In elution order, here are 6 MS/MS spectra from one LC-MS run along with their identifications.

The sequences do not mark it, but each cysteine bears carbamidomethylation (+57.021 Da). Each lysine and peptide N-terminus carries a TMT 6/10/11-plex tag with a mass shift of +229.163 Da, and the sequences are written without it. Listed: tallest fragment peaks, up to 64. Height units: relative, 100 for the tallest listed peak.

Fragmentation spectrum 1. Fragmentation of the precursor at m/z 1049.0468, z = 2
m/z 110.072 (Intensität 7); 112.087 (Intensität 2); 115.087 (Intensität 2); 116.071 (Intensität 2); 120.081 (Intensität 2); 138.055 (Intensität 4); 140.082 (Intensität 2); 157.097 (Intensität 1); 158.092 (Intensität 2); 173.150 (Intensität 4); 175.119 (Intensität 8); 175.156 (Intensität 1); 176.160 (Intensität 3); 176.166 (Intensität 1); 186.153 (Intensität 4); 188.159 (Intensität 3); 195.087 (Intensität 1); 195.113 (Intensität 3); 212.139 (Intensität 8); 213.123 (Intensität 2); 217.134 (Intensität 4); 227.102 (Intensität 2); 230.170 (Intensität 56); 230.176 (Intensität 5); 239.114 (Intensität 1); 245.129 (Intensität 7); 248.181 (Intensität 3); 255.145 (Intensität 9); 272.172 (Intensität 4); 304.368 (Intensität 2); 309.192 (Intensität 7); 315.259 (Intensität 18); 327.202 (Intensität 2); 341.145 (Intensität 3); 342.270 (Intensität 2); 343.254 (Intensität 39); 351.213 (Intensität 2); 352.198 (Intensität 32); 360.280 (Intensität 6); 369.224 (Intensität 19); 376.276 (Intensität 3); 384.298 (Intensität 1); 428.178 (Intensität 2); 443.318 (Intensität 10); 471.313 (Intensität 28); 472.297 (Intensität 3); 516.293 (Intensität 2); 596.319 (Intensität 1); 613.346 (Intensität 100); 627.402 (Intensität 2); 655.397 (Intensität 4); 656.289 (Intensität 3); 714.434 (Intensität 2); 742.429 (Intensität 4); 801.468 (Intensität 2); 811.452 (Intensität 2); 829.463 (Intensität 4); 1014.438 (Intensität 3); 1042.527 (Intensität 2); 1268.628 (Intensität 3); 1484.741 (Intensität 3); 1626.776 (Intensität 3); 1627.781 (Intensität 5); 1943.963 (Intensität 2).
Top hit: LQPSSSPENSLDPFPPR (confident, 99%)
Fragment matches:
m/z 110.072 (Intensität 7) <unassigned>; 112.087 (Intensität 2) <immonium R-NH3>; 115.087 (Intensität 2) <unassigned>; 116.071 (Intensität 2) <unassigned>; 120.081 (Intensität 2) <immonium F>; 138.055 (Intensität 4) <unassigned>; 140.082 (Intensität 2) <unassigned>; 157.097 (Intensität 1) <unassigned>; 158.092 (Intensität 2) <y1-NH3>; 173.150 (Intensität 4) <unassigned>; 175.119 (Intensität 8) <y1>; 175.156 (Intensität 1) <unassigned>; 176.160 (Intensität 3) <unassigned>; 176.166 (Intensität 1) <unassigned>; 186.153 (Intensität 4) <unassigned>; 188.159 (Intensität 3) <unassigned>; 195.087 (Intensität 1) <unassigned>; 195.113 (Intensität 3) <internal PP>; 212.139 (Intensität 8) <unassigned>; 213.123 (Intensität 2) <unassigned>; 217.134 (Intensität 4) <internal PF-CO>; 227.102 (Intensität 2) <internal PE>; 230.170 (Intensität 56) <intact tag>; 230.176 (Intensität 5) <unassigned>; 239.114 (Intensität 1) <unassigned>; 245.129 (Intensität 7) <internal PF>; 248.181 (Intensität 3) <unassigned>; 255.145 (Intensität 9) <y2-NH3>; 272.172 (Intensität 4) <y2>; 304.368 (Intensität 2) <unassigned>; 309.192 (Intensität 7) <unassigned>; 315.259 (Intensität 18) <a1>; 327.202 (Intensität 2) <unassigned>; 341.145 (Intensität 3) <internal PEN>; 342.270 (Intensität 2) <unassigned>; 343.254 (Intensität 39) <b1>; 351.213 (Intensität 2) <y3-H2O>; 352.198 (Intensität 32) <y3-NH3>; 360.280 (Intensität 6) <unassigned>; 369.224 (Intensität 19) <y3>; 376.276 (Intensität 3) <unassigned>; 384.298 (Intensität 1) <unassigned>; 428.178 (Intensität 2) <internal SPEN>; 443.318 (Intensität 10) <a2>; 471.313 (Intensität 28) <b2>; 472.297 (Intensität 3) <unassigned>; 516.293 (Intensität 2) <y4>; 596.319 (Intensität 1) <y5-NH3>; 613.346 (Intensität 100) <y5>; 627.402 (Intensität 2) <a4>; 655.397 (Intensität 4) <b4>; 656.289 (Intensität 3) <internal PENSLD>; 714.434 (Intensität 2) <a5>; 742.429 (Intensität 4) <b5>; 801.468 (Intensität 2) <a6>; 811.452 (Intensität 2) <b6-H2O>; 829.463 (Intensität 4) <b6>; 1014.438 (Intensität 3) <unassigned>; 1042.527 (Intensität 2) <y9>; 1268.628 (Intensität 3) <y11>; 1484.741 (Intensität 3) <b12>; 1626.776 (Intensität 3) <y15>; 1627.781 (Intensität 5) <y15 iso1>; 1943.963 (Intensität 2) <unassigned>.

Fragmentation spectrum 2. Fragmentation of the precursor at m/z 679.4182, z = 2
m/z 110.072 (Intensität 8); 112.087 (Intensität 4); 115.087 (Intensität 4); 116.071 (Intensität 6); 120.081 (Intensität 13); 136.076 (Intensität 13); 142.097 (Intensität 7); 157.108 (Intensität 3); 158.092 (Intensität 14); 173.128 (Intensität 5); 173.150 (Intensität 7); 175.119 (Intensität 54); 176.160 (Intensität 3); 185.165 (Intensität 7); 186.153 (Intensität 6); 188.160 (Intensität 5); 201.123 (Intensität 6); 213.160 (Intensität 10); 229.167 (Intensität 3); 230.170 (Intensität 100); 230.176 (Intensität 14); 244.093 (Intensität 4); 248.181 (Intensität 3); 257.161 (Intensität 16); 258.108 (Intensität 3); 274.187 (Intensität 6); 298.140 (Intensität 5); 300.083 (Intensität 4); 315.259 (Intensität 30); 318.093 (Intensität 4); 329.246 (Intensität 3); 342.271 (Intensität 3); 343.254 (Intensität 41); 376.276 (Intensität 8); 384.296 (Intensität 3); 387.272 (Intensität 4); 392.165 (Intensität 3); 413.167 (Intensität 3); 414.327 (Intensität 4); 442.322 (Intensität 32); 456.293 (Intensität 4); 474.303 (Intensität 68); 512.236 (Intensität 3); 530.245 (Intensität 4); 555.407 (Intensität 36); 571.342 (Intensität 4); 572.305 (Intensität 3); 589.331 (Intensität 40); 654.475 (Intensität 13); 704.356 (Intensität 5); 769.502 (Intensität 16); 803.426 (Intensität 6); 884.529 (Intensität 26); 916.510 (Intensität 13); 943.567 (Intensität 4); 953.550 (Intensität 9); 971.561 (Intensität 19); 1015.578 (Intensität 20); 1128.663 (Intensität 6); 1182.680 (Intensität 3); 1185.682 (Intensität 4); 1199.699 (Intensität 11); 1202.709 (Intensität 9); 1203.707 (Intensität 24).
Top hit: IVLVDDSIVR (confident, 99%)
Fragment matches:
m/z 110.072 (Intensität 8) <unassigned>; 112.087 (Intensität 4) <immonium R-NH3>; 115.087 (Intensität 4) <unassigned>; 116.071 (Intensität 6) <unassigned>; 120.081 (Intensität 13) <unassigned>; 136.076 (Intensität 13) <unassigned>; 142.097 (Intensität 7) <unassigned>; 157.108 (Intensität 3) <y1-H2O>; 158.092 (Intensität 14) <y1-NH3>; 173.128 (Intensität 5) <internal SI-CO>; 173.150 (Intensität 7) <unassigned>; 175.119 (Intensität 54) <y1>; 176.160 (Intensität 3) <unassigned>; 185.165 (Intensität 7) <internal VL-CO>; 186.153 (Intensität 6) <unassigned>; 188.160 (Intensität 5) <unassigned>; 201.123 (Intensität 6) <internal SI>; 213.160 (Intensität 10) <internal VL>; 229.167 (Intensität 3) <unassigned>; 230.170 (Intensität 100) <intact tag>; 230.176 (Intensität 14) <unassigned>; 244.093 (Intensität 4) <unassigned>; 248.181 (Intensität 3) <unassigned>; 257.161 (Intensität 16) <y2-NH3>; 258.108 (Intensität 3) <unassigned>; 274.187 (Intensität 6) <y2>; 298.140 (Intensität 5) <unassigned>; 300.083 (Intensität 4) <internal DDS-H2O>; 315.259 (Intensität 30) <a1>; 318.093 (Intensität 4) <internal DDS>; 329.246 (Intensität 3) <unassigned>; 342.271 (Intensität 3) <unassigned>; 343.254 (Intensität 41) <b1>; 376.276 (Intensität 8) <unassigned>; 384.296 (Intensität 3) <unassigned>; 387.272 (Intensität 4) <y3>; 392.165 (Intensität 3) <unassigned>; 413.167 (Intensität 3) <unassigned>; 414.327 (Intensität 4) <a2>; 442.322 (Intensität 32) <b2>; 456.293 (Intensität 4) <y4-H2O>; 474.303 (Intensität 68) <y4>; 512.236 (Intensität 3) <unassigned>; 530.245 (Intensität 4) <unassigned>; 555.407 (Intensität 36) <b3>; 571.342 (Intensität 4) <unassigned>; 572.305 (Intensität 3) <y5-NH3>; 589.331 (Intensität 40) <y5>; 654.475 (Intensität 13) <b4>; 704.356 (Intensität 5) <y6>; 769.502 (Intensität 16) <b5>; 803.426 (Intensität 6) <y7>; 884.529 (Intensität 26) <b6>; 916.510 (Intensität 13) <y8>; 943.567 (Intensität 4) <a7>; 953.550 (Intensität 9) <b7-H2O>; 971.561 (Intensität 19) <b7>; 1015.578 (Intensität 20) <y9>; 1128.663 (Intensität 6) <unassigned>; 1182.680 (Intensität 3) <unassigned>; 1185.682 (Intensität 4) <unassigned>; 1199.699 (Intensität 11) <unassigned>; 1202.709 (Intensität 9) <unassigned>; 1203.707 (Intensität 24) <unassigned>.

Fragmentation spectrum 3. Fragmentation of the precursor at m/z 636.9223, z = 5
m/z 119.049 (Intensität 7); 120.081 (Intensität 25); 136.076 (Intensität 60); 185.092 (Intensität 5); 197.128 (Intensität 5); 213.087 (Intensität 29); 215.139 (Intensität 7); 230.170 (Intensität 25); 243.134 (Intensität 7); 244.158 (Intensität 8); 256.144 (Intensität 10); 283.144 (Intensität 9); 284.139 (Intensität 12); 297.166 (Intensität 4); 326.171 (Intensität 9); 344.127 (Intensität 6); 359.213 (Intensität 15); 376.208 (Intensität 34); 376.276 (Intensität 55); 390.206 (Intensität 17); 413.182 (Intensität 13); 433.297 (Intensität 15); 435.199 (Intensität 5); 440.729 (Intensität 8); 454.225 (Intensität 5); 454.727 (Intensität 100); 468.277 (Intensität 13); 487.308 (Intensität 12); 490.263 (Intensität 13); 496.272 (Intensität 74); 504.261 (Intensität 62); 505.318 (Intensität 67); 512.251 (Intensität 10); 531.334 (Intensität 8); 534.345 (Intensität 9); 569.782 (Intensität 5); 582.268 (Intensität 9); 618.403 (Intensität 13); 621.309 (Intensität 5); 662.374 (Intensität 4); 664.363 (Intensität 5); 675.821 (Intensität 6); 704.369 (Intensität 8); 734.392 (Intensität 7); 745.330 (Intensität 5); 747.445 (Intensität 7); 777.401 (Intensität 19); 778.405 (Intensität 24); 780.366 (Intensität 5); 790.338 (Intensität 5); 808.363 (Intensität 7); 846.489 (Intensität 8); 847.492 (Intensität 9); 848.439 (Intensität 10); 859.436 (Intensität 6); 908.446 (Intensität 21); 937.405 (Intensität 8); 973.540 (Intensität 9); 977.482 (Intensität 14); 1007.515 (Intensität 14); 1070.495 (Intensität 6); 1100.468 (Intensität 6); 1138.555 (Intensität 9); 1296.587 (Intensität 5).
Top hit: EHPWEVMPDLYFYRDPEEIEK (confident, 99%)
Fragment matches:
m/z 119.049 (Intensität 7) <unassigned>; 120.081 (Intensität 25) <immonium F>; 136.076 (Intensität 60) <immonium Y>; 185.092 (Intensität 5) <internal PD-CO>; 197.128 (Intensität 5) <unassigned>; 213.087 (Intensität 29) <internal PD>; 215.139 (Intensität 7) <internal EI-CO>; 230.170 (Intensität 25) <intact tag>; 243.134 (Intensität 7) <internal EI>; 244.158 (Intensität 8) <y2-H2O²⁺>; 256.144 (Intensität 10) <internal PW-CO>; 283.144 (Intensität 9) <unassigned>; 284.139 (Intensität 12) <internal PW>; 297.166 (Intensität 4) <b3²⁺>; 326.171 (Intensität 9) <internal PDL>; 344.127 (Intensität 6) <internal MPD>; 359.213 (Intensität 15) <b1>; 376.208 (Intensität 34) <unassigned>; 376.276 (Intensität 55) <y1>; 390.206 (Intensität 17) <b4²⁺>; 413.182 (Intensität 13) <internal PWE>; 433.297 (Intensität 15) <unassigned>; 435.199 (Intensität 5) <internal YRD>; 440.729 (Intensität 8) <unassigned>; 454.225 (Intensität 5) <unassigned>; 454.727 (Intensität 100) <b5²⁺>; 468.277 (Intensität 13) <a2>; 487.308 (Intensität 12) <y2-H2O>; 490.263 (Intensität 13) <unassigned>; 496.272 (Intensität 74) <b2>; 504.261 (Intensität 62) <b6²⁺>; 505.318 (Intensität 67) <y2>; 512.251 (Intensität 10) <internal PWEV>; 531.334 (Intensität 8) <unassigned>; 534.345 (Intensität 9) <unassigned>; 569.782 (Intensität 5) <b7²⁺>; 582.268 (Intensität 9) <internal FYRD>; 618.403 (Intensität 13) <y3>; 621.309 (Intensität 5) <unassigned>; 662.374 (Intensität 4) <unassigned>; 664.363 (Intensität 5) <unassigned>; 675.821 (Intensität 6) <b9²⁺>; 704.369 (Intensität 8) <y9²⁺>; 734.392 (Intensität 7) <unassigned>; 745.330 (Intensität 5) <unassigned>; 747.445 (Intensität 7) <y4>; 777.401 (Intensität 19) <unassigned>; 778.405 (Intensität 24) <unassigned>; 780.366 (Intensität 5) <unassigned>; 790.338 (Intensität 5) <unassigned>; 808.363 (Intensität 7) <unassigned>; 846.489 (Intensität 8) <unassigned>; 847.492 (Intensität 9) <unassigned>; 848.439 (Intensität 10) <unassigned>; 859.436 (Intensität 6) <y11²⁺>; 908.446 (Intensität 21) <b5>; 937.405 (Intensität 8) <unassigned>; 973.540 (Intensität 9) <y6>; 977.482 (Intensität 14) <unassigned>; 1007.515 (Intensität 14) <b6>; 1070.495 (Intensität 6) <unassigned>; 1100.468 (Intensität 6) <unassigned>; 1138.555 (Intensität 9) <b7>; 1296.587 (Intensität 5) <unassigned>.

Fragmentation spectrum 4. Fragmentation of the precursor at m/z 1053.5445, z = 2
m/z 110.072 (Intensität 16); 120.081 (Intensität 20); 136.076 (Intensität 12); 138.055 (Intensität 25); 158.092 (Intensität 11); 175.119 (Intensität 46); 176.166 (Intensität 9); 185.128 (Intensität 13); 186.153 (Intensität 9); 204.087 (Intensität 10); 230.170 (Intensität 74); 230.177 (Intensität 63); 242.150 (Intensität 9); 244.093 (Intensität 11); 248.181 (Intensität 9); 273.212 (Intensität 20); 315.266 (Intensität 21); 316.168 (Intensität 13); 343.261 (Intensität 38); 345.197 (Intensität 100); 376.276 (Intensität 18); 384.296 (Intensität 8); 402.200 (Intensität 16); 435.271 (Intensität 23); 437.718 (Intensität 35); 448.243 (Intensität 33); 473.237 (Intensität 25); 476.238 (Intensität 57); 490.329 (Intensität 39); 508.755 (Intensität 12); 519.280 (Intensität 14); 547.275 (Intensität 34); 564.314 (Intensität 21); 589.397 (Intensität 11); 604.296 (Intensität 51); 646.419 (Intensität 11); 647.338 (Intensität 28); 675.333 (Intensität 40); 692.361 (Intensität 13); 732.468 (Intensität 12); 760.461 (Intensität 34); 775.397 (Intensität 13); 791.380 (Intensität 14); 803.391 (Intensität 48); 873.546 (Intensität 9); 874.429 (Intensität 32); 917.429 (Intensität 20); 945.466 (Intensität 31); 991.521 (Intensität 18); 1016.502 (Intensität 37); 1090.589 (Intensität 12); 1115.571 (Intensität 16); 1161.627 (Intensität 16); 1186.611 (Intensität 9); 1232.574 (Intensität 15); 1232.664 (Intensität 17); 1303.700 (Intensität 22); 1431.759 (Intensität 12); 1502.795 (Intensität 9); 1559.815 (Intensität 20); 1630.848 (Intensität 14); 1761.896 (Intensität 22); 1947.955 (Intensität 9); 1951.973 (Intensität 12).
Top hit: DMAGAQAAAVALNEEFLR (confident, 99%)
Fragment matches:
m/z 110.072 (Intensität 16) <unassigned>; 120.081 (Intensität 20) <immonium F>; 136.076 (Intensität 12) <unassigned>; 138.055 (Intensität 25) <unassigned>; 158.092 (Intensität 11) <y1-NH3>; 175.119 (Intensität 46) <y1>; 176.166 (Intensität 9) <unassigned>; 185.128 (Intensität 13) <internal AL>; 186.153 (Intensität 9) <unassigned>; 204.087 (Intensität 10) <unassigned>; 230.170 (Intensität 74) <intact tag>; 230.177 (Intensität 63) <unassigned>; 242.150 (Intensität 9) <internal AAV>; 244.093 (Intensität 11) <internal NE>; 248.181 (Intensität 9) <unassigned>; 273.212 (Intensität 20) <unassigned>; 315.266 (Intensität 21) <unassigned>; 316.168 (Intensität 13) <unassigned>; 343.261 (Intensität 38) <unassigned>; 345.197 (Intensität 100) <b1>; 376.276 (Intensität 18) <unassigned>; 384.296 (Intensität 8) <unassigned>; 402.200 (Intensität 16) <unassigned>; 435.271 (Intensität 23) <y3>; 437.718 (Intensität 35) <unassigned>; 448.243 (Intensität 33) <a2>; 473.237 (Intensität 25) <unassigned>; 476.238 (Intensität 57) <b2>; 490.329 (Intensität 39) <unassigned>; 508.755 (Intensität 12) <unassigned>; 519.280 (Intensität 14) <a3>; 547.275 (Intensität 34) <b3>; 564.314 (Intensität 21) <y4>; 589.397 (Intensität 11) <unassigned>; 604.296 (Intensität 51) <b4>; 646.419 (Intensität 11) <unassigned>; 647.338 (Intensität 28) <a5>; 675.333 (Intensität 40) <b5>; 692.361 (Intensität 13) <unassigned>; 732.468 (Intensität 12) <unassigned>; 760.461 (Intensität 34) <unassigned>; 775.397 (Intensität 13) <a6>; 791.380 (Intensität 14) <unassigned>; 803.391 (Intensität 48) <b6>; 873.546 (Intensität 9) <unassigned>; 874.429 (Intensität 32) <b7>; 917.429 (Intensität 20) <unassigned>; 945.466 (Intensität 31) <b8>; 991.521 (Intensität 18) <y8>; 1016.502 (Intensität 37) <b9>; 1090.589 (Intensität 12) <y9>; 1115.571 (Intensität 16) <b10>; 1161.627 (Intensität 16) <y10>; 1186.611 (Intensität 9) <b11>; 1232.574 (Intensität 15) <unassigned>; 1232.664 (Intensität 17) <y11>; 1303.700 (Intensität 22) <y12>; 1431.759 (Intensität 12) <y13>; 1502.795 (Intensität 9) <y14>; 1559.815 (Intensität 20) <y15>; 1630.848 (Intensität 14) <y16>; 1761.896 (Intensität 22) <y17>; 1947.955 (Intensität 9) <unassigned>; 1951.973 (Intensität 12) <unassigned>.

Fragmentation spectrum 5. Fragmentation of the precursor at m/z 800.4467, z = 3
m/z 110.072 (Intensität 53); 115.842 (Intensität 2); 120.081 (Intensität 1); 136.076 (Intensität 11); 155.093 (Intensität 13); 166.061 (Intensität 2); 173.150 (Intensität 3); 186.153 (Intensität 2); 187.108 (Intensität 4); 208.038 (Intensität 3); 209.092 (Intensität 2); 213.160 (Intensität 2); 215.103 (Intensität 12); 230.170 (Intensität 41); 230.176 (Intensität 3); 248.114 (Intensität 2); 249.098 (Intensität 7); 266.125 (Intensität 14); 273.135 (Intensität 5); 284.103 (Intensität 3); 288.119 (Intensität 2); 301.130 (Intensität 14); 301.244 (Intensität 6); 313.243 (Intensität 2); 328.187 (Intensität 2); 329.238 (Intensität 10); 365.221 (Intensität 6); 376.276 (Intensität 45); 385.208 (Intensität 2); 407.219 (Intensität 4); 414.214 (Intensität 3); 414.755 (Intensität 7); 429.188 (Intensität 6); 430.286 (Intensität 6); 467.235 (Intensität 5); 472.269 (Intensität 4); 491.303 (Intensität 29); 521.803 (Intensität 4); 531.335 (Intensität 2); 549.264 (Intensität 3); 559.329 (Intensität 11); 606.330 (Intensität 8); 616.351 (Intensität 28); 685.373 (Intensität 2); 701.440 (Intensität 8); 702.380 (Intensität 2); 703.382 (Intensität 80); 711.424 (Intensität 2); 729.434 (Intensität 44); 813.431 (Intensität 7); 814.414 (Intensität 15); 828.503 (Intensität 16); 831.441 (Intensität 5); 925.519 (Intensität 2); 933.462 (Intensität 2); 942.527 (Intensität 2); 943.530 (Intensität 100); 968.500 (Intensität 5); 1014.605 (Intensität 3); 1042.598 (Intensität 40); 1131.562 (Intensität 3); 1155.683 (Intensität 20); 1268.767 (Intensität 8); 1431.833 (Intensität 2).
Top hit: VTEGLVDVILYHQPDDK (confident, 99%)
Fragment matches:
m/z 110.072 (Intensität 53) <immonium H>; 115.842 (Intensität 2) <unassigned>; 120.081 (Intensität 1) <unassigned>; 136.076 (Intensität 11) <immonium Y>; 155.093 (Intensität 13) <unassigned>; 166.061 (Intensität 2) <unassigned>; 173.150 (Intensität 3) <unassigned>; 186.153 (Intensität 2) <unassigned>; 187.108 (Intensität 4) <internal VD-CO>; 208.038 (Intensität 3) <unassigned>; 209.092 (Intensität 2) <unassigned>; 213.160 (Intensität 2) <internal LV>; 215.103 (Intensität 12) <internal VD>; 230.170 (Intensität 41) <intact tag>; 230.176 (Intensität 3) <unassigned>; 248.114 (Intensität 2) <unassigned>; 249.098 (Intensität 7) <unassigned>; 266.125 (Intensität 14) <internal HQ>; 273.135 (Intensität 5) <internal YH-CO>; 284.103 (Intensität 3) <unassigned>; 288.119 (Intensität 2) <internal TEG>; 301.130 (Intensität 14) <internal YH>; 301.244 (Intensität 6) <a1>; 313.243 (Intensität 2) <unassigned>; 328.187 (Intensität 2) <internal LVD>; 329.238 (Intensität 10) <b1>; 365.221 (Intensität 6) <unassigned>; 376.276 (Intensität 45) <y1>; 385.208 (Intensität 2) <internal GLVD>; 407.219 (Intensität 4) <y5-H2O²⁺>; 414.214 (Intensität 3) <internal LYH>; 414.755 (Intensität 7) <unassigned>; 429.188 (Intensität 6) <internal YHQ>; 430.286 (Intensität 6) <b2>; 467.235 (Intensität 5) <unassigned>; 472.269 (Intensität 4) <unassigned>; 491.303 (Intensität 29) <y2>; 521.803 (Intensität 4) <unassigned>; 531.335 (Intensität 2) <a3>; 549.264 (Intensität 3) <unassigned>; 559.329 (Intensität 11) <b3>; 606.330 (Intensität 8) <y3>; 616.351 (Intensität 28) <b4>; 685.373 (Intensität 2) <y4-H2O>; 701.440 (Intensität 8) <a5>; 702.380 (Intensität 2) <unassigned>; 703.382 (Intensität 80) <y4>; 711.424 (Intensität 2) <b5-H2O>; 729.434 (Intensität 44) <b5>; 813.431 (Intensität 7) <y5-H2O>; 814.414 (Intensität 15) <y5-NH3>; 828.503 (Intensität 16) <b6>; 831.441 (Intensität 5) <y5>; 925.519 (Intensität 2) <b7-H2O>; 933.462 (Intensität 2) <unassigned>; 942.527 (Intensität 2) <unassigned>; 943.530 (Intensität 100) <b7>; 968.500 (Intensität 5) <y6>; 1014.605 (Intensität 3) <a8>; 1042.598 (Intensität 40) <b8>; 1131.562 (Intensität 3) <y7>; 1155.683 (Intensität 20) <b9>; 1268.767 (Intensität 8) <b10>; 1431.833 (Intensität 2) <b11>.

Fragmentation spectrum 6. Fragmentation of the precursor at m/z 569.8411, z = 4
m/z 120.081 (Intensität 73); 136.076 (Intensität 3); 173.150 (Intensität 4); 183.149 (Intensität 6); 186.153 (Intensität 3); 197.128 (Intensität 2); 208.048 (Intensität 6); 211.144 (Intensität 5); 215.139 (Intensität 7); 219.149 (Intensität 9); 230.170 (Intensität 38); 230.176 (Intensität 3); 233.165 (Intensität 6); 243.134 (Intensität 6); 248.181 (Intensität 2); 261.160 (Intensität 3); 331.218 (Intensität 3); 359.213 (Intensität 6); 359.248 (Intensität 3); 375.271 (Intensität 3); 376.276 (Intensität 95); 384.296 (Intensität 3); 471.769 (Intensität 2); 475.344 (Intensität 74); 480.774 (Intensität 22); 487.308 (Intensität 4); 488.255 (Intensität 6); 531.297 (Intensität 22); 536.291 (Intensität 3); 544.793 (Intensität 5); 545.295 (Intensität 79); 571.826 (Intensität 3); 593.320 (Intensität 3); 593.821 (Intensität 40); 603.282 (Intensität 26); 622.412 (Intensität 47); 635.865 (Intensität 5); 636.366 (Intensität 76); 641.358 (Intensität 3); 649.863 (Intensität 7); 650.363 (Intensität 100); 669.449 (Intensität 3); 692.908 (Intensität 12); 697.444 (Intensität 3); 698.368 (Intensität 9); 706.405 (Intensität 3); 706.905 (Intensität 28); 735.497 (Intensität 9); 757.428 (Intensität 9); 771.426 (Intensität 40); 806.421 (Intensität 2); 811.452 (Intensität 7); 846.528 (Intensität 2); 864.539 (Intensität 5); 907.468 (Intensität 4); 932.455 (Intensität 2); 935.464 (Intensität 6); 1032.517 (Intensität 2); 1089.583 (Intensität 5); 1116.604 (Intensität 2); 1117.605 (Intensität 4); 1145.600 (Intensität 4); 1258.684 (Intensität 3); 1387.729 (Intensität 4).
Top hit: EEDKEPLIELFVK (confident, 99%)
Fragment matches:
m/z 120.081 (Intensität 73) <immonium F>; 136.076 (Intensität 3) <unassigned>; 173.150 (Intensität 4) <unassigned>; 183.149 (Intensität 6) <internal PL-CO>; 186.153 (Intensität 3) <unassigned>; 197.128 (Intensität 2) <unassigned>; 208.048 (Intensität 6) <unassigned>; 211.144 (Intensität 5) <internal PL>; 215.139 (Intensität 7) <internal IE-CO>; 219.149 (Intensität 9) <unassigned>; 230.170 (Intensität 38) <intact tag>; 230.176 (Intensität 3) <unassigned>; 233.165 (Intensität 6) <internal LF-CO>; 243.134 (Intensität 6) <internal IE>; 248.181 (Intensität 2) <unassigned>; 261.160 (Intensität 3) <internal LF>; 331.218 (Intensität 3) <a1>; 359.213 (Intensität 6) <b1>; 359.248 (Intensität 3) <y1-NH3>; 375.271 (Intensität 3) <unassigned>; 376.276 (Intensität 95) <y1>; 384.296 (Intensität 3) <unassigned>; 471.769 (Intensität 2) <b4-H2O²⁺>; 475.344 (Intensität 74) <y2>; 480.774 (Intensität 22) <b4²⁺>; 487.308 (Intensität 4) <internal KE>; 488.255 (Intensität 6) <b2>; 531.297 (Intensität 22) <unassigned>; 536.291 (Intensität 3) <b5-H2O²⁺>; 544.793 (Intensität 5) <unassigned>; 545.295 (Intensität 79) <b5²⁺>; 571.826 (Intensität 3) <unassigned>; 593.320 (Intensität 3) <unassigned>; 593.821 (Intensität 40) <b6²⁺>; 603.282 (Intensität 26) <b3>; 622.412 (Intensität 47) <y3>; 635.865 (Intensität 5) <unassigned>; 636.366 (Intensität 76) <unassigned>; 641.358 (Intensität 3) <b7-H2O²⁺>; 649.863 (Intensität 7) <unassigned>; 650.363 (Intensität 100) <b7²⁺>; 669.449 (Intensität 3) <unassigned>; 692.908 (Intensität 12) <unassigned>; 697.444 (Intensität 3) <internal KEPL>; 698.368 (Intensität 9) <unassigned>; 706.405 (Intensität 3) <unassigned>; 706.905 (Intensität 28) <b8²⁺>; 735.497 (Intensität 9) <y4>; 757.428 (Intensität 9) <unassigned>; 771.426 (Intensität 40) <b9²⁺>; 806.421 (Intensität 2) <unassigned>; 811.452 (Intensität 7) <unassigned>; 846.528 (Intensität 2) <y5-H2O>; 864.539 (Intensität 5) <y5>; 907.468 (Intensität 4) <unassigned>; 932.455 (Intensität 2) <unassigned>; 935.464 (Intensität 6) <unassigned>; 1032.517 (Intensität 2) <unassigned>; 1089.583 (Intensität 5) <b5>; 1116.604 (Intensität 2) <unassigned>; 1117.605 (Intensität 4) <unassigned>; 1145.600 (Intensität 4) <unassigned>; 1258.684 (Intensität 3) <unassigned>; 1387.729 (Intensität 4) <unassigned>.

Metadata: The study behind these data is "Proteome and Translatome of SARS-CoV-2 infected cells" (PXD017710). The sample was prepared from Homo sapiens. Experimental condition: run type: fraction series; material: cells; fraction: 4. Enzymatic digestion was performed using trypsin. Setup: Q Exactive HF, HCD.